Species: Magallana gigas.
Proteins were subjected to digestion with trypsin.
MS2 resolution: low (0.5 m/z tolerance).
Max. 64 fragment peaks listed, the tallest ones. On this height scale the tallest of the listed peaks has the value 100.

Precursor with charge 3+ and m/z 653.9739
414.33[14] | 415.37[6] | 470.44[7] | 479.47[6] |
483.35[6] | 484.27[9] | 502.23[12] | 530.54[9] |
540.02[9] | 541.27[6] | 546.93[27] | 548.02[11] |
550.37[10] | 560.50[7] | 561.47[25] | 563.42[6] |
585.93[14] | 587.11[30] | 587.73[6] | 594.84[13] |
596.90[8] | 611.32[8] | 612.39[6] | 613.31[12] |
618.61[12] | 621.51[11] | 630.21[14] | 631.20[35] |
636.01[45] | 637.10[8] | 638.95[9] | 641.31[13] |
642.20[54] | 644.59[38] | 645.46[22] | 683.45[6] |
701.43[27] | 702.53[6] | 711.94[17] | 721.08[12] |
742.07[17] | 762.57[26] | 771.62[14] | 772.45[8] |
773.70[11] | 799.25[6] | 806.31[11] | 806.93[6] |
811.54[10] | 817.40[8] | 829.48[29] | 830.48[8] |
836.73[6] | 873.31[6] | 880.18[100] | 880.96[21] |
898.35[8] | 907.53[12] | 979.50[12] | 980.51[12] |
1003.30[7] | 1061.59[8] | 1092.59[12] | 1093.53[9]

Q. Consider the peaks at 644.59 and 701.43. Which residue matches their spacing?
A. For a gap of 56.84, the match is glycine (G), with residue mass 57.02.

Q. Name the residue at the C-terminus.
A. It is lysine (K).

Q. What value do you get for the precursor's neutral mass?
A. Result 1958.900 Da; calc: (m/z − 1.00728) × 3.

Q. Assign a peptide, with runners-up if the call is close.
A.
1. ESAMTEPAWQGAGTEPGLK: 99%

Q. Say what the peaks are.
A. 414.33 is y4 | 479.47 is y10(2+) | 502.23 is b9(2+) or b5-H2O | 563.42 is y11-H2O(2+) | 585.93 is b11-H2O(2+) | 594.84 is b11(2+) | 630.21 is b12(2+) | 631.20 is b6-H2O | 644.59 is y6 | 683.45 is y7-H2O | 701.43 is y7 | 702.53 is y7 iso1 | 721.08 is y14(2+) | 771.62 is y15(2+) | 817.40 is b8 | 829.48 is y9 | 830.48 is y9 iso1 | 1003.30 is b9

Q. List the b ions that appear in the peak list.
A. b8, b9, b11 and b12.